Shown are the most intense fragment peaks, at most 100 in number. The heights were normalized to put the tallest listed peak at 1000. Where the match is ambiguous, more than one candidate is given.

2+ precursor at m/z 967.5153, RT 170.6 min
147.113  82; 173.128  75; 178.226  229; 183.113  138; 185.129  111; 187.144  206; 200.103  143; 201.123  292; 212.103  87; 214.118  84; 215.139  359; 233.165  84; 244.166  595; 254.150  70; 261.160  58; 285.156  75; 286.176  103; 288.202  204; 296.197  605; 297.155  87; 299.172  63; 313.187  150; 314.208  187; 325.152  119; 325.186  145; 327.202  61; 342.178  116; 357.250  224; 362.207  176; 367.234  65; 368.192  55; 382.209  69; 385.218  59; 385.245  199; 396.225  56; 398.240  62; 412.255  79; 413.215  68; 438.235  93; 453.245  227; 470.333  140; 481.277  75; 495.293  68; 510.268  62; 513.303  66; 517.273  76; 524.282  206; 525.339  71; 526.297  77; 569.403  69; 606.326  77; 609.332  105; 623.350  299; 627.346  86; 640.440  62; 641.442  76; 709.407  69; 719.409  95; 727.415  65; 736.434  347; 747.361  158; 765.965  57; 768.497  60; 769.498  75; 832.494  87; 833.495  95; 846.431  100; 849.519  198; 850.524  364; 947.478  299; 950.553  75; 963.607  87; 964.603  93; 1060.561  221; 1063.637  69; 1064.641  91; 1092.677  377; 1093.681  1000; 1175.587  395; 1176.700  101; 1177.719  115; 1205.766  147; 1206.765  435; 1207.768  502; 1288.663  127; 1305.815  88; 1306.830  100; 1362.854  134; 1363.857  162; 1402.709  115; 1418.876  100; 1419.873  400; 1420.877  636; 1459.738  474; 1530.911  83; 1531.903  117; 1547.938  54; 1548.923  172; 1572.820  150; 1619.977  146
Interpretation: TLFLGNLDITVTENDLR
Confidence: 99%
Other candidates: -
Chemical formula: C85H140N22O29
Backbone bonds with an ion: 12 of 16
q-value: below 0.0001
Protein match: RNA-binding protein 15 (Rbm15, Q0VBL3)
Protein positions: 374-390
Peak annotations: y(2) = 288.202 | y(4) = 517.273 | y(6) = 747.361 | y(7) = 846.431 | y(8) = 947.478 | y(9) = 1060.561 | y(10) = 1175.587 | y(11) = 1288.663 | y(12) = 1402.709 | y(13) = 1459.738 | y(14) = 1572.820 | b(2) = 215.139 | b(3) = 362.207 | y(3)-H2O = 385.218 | a(2) = 187.144
Probable second peptide in the scan: VTIAQGGVLPNIQAVLLPK (2+), giving y(1) = 147.113 | b(2) = 201.123 | y(2) = 244.166 | b(3) = 314.208 | y(3) = 357.250 | b(4) = 385.245 | y(4) = 470.333 | b(5) = 513.303 | y(5) = 569.403 | b(7) = 627.346 | y(6) = 640.440 | y(7) = 768.497 | y(10) = 1092.677 | y(11) = 1205.766 | y(14) = 1418.876

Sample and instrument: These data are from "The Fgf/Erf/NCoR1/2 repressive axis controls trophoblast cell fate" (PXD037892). Taxonomy: Mus musculus. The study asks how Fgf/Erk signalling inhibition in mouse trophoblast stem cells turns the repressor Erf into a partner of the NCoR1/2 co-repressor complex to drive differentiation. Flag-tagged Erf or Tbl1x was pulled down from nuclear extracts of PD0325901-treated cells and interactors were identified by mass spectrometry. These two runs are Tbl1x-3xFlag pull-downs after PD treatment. The sample: strain: TSGFP trophoblast stem cell line; material: trophoblast stem cells; genotype: Tbl1x-3xFlag overexpression; treatment: PD0325901; dose: 3 µM; extract: anti-FLAG co-immunoprecipitation of nuclear extract, on-bead digest; method: Orbitrap Fusion Lumos. Protein digestion was performed with trypsin. MS2 fragmentation method: HCD.